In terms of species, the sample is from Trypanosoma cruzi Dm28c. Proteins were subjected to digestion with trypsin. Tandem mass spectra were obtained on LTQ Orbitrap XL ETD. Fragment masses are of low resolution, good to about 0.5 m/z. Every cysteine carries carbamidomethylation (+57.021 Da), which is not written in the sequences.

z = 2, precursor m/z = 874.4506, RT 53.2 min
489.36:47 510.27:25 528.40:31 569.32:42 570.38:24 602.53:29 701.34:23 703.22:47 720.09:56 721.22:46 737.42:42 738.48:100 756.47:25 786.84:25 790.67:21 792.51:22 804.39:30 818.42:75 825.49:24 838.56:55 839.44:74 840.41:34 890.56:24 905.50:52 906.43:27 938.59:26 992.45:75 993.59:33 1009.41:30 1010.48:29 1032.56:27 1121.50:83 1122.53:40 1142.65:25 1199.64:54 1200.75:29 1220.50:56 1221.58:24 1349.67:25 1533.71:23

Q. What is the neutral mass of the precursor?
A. That works out to 1746.887 Da: (m/z − 1.00728) × 2.

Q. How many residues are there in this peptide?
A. Peptide length = 16 residues.

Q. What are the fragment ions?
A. 489.36 (y4); 602.53 (y5); 703.22 (y6); 818.42 (y7); 905.50 (y8); 992.45 (y9); 1121.50 (y10); 1220.50 (y11); 1349.67 (y12); 1533.71 (y14); 528.40 (b5); 756.47 (b7); 510.27 (b5-H2O); 738.48 (b7-H2O); 825.49 (b8-H2O); 906.43 (y8 isotope); 993.59 (y9 isotope); 1122.53 (y10 isotope); 1221.58 (y11 isotope)

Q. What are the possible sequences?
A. TIALEVESSDTIENVK (0.99)

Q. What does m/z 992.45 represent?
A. mz=992.45; ion=y9; description=the last 9 residues (SSDTIENVK), charge 1+

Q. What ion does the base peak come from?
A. The annotation at m/z 738.48 is b7-H2O, which stands for the first 7 residues (TIALEVE), charge 1+ after loss of water.